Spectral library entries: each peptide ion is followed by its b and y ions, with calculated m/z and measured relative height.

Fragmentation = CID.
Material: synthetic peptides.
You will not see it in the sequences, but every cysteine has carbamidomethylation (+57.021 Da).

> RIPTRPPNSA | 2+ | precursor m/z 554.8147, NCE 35
177.087	53	y2
270.192	140	b2
388.183	53	y4
409.753	35	b7 2+
420.222	123	y8 2+
466.775	210	b8 2+
468.293	280	b4
476.764	35	y9 2+
485.235	946	y5
510.291	473	b9 2+
624.394	228	b5
641.337	35	y6
742.384	53	y7
839.437	999	y8
952.521	438	y9

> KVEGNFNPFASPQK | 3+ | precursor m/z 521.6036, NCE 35
228.171	20	b2
338.177	30	b6 2+
357.213	70	b3
372.224	170	y3
387.711	999	y7 2+
395.198	280	b7 2+
443.725	150	b8 2+
444.732	80	y8 2+
459.256	180	y4
528.278	30	b5
530.293	290	y5
552.777	130	b10 2+
596.293	30	b11 2+
603.799	20	y11 2+
644.820	10	b12 2+
668.320	40	y12 2+
675.346	120	b6
677.362	200	y6
708.849	40	b13 2+
717.854	10	y13 2+
774.414	500	y7
789.389	420	b7
888.457	10	y8

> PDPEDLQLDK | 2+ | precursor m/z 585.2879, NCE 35
213.087	202	b2
262.140	25	y2
310.140	63	b3
375.224	25	y3
439.182	126	b4
479.248	885	y8 2+
503.282	51	y4
536.761	101	y9 2+
554.209	114	b5
616.366	114	y5
667.293	25	b6
731.393	63	y6
795.352	38	b7
860.436	25	y7
908.436	38	b8
957.489	999	y8
1023.463	76	b9
1072.516	51	y9

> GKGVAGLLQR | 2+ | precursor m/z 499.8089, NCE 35
175.119	30	y1
186.124	220	b2
243.145	20	b3
303.178	50	y2
342.214	190	b4
378.740	50	y7 2+
413.251	170	b5
416.262	140	y3
470.272	40	b6
471.298	80	y9 2+
529.346	60	y4
583.356	70	b7
586.367	519	y5
657.404	919	y6
696.440	50	b8
756.473	160	y7
813.494	999	y8
824.499	60	b9

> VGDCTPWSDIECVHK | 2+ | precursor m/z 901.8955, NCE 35
284.172	30	y2
383.240	10	y3
432.155	10	b4
533.202	60	b5
543.271	80	y4
635.798	100	y10 2+
672.313	100	y5
686.322	20	y11 2+
766.337	130	y12 2+
785.397	140	y6
816.334	40	b7
823.851	100	y13 2+
828.843	80	b14 2+
852.361	80	y14 2+
987.456	190	y8
1018.393	70	b9
1131.478	30	b10
1173.536	60	y9
1260.520	40	b11
1270.589	999	y10
1371.636	90	y11
1420.551	20	b12
1519.619	40	b13
1656.678	20	b14

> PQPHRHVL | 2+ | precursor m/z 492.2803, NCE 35
226.119	370	b2
231.170	10	y2
368.229	20	y3
377.199	50	b6 2+
379.725	240	y6 2+
426.733	460	b7 2+
443.754	20	y7 2+
460.230	20	b4
524.330	30	y4
616.331	20	b5
661.389	10	y5
753.390	30	b6
758.442	999	y6

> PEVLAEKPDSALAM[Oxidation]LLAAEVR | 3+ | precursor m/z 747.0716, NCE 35
227.103	50	b2
274.187	190	y2
326.171	130	b3
403.230	240	y3
439.255	100	b4
459.758	60	y8 2+
474.267	599	y4
490.258	20	b9 2+
495.276	70	y9 2+
510.292	70	b5
545.304	999	y5
551.818	30	y10 2+
569.293	20	b11 2+
625.835	40	b12 2+
639.335	470	b6
658.388	779	y6
661.354	150	b13 2+
734.871	300	b14 2+
736.893	70	y14 2+
767.430	140	b7
771.472	310	y7
791.413	729	b15 2+
800.940	70	y15 2+
847.955	619	b16 2+
865.461	140	y16 2+
883.474	649	b17 2+
900.980	250	y17 2+
918.508	519	y8
957.522	210	y18 2+
979.509	20	b9
983.514	420	b19 2+
989.545	230	y9
1007.056	280	y19 2+
1033.048	270	b20 2+
1071.577	50	y20 2+
1102.629	30	y10
1137.579	70	b11
1250.663	120	b12
1321.700	60	b13
1468.735	10	b14

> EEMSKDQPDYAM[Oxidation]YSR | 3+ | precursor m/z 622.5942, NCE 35
213.111	110	y3 2+
259.092	20	b2
262.151	90	y2
286.628	40	y4 2+
322.147	90	y5 2+
403.679	200	y6 2+
425.214	310	y3
461.192	10	y7 2+
477.165	20	b4
509.719	999	y8 2+
530.716	90	b9 2+
572.250	390	y4
573.748	130	y9 2+
605.260	180	b5
612.248	20	b10 2+
631.261	30	y10 2+
643.287	500	y5
695.309	120	y11 2+
720.287	20	b6
721.284	20	b12 2+
738.825	340	y12 2+
802.816	10	b13 2+
804.345	280	y13 2+
806.350	310	y6
846.332	20	b14 2+
848.345	30	b7
868.866	20	y14 2+
921.377	60	y7
1018.430	140	y8

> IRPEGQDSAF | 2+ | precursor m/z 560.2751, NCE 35
166.086	90	y1
237.123	80	y2
270.192	240	b2
277.158	10	b5 2+
324.155	20	y3
341.188	10	b6 2+
398.701	30	b7 2+
439.182	30	y4
442.217	180	b8 2+
477.736	999	b9 2+
496.288	80	b4
503.733	10	y9 2+
553.309	20	b5
624.262	30	y6
681.368	90	b6
796.395	90	b7
850.358	450	y8
883.427	180	b8
954.464	340	b9

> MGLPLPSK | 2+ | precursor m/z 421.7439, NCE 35
189.069	180	b2
271.171	10	y5 2+
302.153	500	b3
327.713	70	y6 2+
331.198	80	y3
444.282	10	y4
512.290	50	b5
541.334	999	y5
654.419	70	y6
711.440	230	y7